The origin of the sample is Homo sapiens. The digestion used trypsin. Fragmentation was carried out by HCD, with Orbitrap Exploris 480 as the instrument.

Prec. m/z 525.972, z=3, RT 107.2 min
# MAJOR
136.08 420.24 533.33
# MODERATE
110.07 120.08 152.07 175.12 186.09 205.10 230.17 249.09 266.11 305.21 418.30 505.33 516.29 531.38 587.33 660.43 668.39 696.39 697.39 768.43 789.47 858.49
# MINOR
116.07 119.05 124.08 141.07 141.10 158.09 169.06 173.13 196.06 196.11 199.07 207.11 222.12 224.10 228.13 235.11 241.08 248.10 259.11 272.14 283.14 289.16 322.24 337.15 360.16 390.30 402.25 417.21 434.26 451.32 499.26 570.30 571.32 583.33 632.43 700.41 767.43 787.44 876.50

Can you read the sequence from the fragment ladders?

The precursor is at m/z 525.972, its charge is 3+, and its neutral mass is 1574.894 Da.

The y ions, taken from the C-terminus, build up from water plus a proton (19.018):
y1 175.12: +156.10 = R
y2 289.16: +114.04 = N
y3 402.25: +113.09 = L/I
y4 516.29: +114.04 = N
y5 587.33: +71.04 = A
y6 700.41: +113.08 = L/I
y7 787.44: +87.03 = S
Last y -> MH+ (whole peptide): 788.46 = a gap, left open

Reading from the N-terminal end, the b series starts at a proton (1.007):
b1 418.30: +417.29 = L/I with the terminal +304.21
b2 531.38: +113.08 = L/I
b3 660.43: +129.05 = E
b4 789.47: +129.04 = E
b5 876.50: +87.03 = S

The matching sequence is [+304.2071]-LLEESIANLNR, which has a calculated mass of 1574.895 Da. The ladders do not distinguish L from I.

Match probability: 99%
Peak labels: 158.09 = y1-NH3 | 175.12 = y1 | 272.14 = y2-NH3 | 289.16 = y2 | 305.21 = whole tag | 390.30 = a1 | 402.25 = y3 | 418.30 = b1 | 499.26 = y4-NH3 | 516.29 = y4 | 531.38 = b2 | 570.30 = y5-NH3 | 587.33 = y5 | 632.43 = a3 | 660.43 = b3 | 700.41 = y6 | 787.44 = y7 | 789.47 = b4 | 858.49 = b5-H2O | 876.50 = b5